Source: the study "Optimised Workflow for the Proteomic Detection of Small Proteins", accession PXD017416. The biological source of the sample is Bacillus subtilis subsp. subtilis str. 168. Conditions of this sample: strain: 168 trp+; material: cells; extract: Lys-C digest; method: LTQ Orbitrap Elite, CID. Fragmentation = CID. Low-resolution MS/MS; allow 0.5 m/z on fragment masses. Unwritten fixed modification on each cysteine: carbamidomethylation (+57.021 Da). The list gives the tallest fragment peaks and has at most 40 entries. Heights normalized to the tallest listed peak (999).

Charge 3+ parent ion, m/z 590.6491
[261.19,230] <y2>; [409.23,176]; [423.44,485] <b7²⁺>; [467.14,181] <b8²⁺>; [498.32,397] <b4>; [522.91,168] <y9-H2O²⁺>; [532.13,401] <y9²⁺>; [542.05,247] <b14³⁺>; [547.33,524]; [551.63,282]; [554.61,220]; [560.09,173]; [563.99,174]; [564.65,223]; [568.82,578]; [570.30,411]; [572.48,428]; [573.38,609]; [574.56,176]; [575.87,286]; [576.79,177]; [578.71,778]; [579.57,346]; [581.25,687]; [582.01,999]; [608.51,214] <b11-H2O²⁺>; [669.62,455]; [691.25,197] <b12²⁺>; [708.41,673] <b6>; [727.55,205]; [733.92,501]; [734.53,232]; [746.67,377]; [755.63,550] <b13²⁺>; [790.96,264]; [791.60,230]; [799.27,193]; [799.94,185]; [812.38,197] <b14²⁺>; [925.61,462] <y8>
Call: [+43.0058]-ARVQPLHSTSLFENK
Posterior probability: 85%
Also possible: another sequence or form - 15%
Error: +1.9 ppm
Explained intensity: 31%
Bonds covered: 7 of 14
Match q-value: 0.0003
Organism: Bacillus subtilis
Observed mass: 1768.925 Da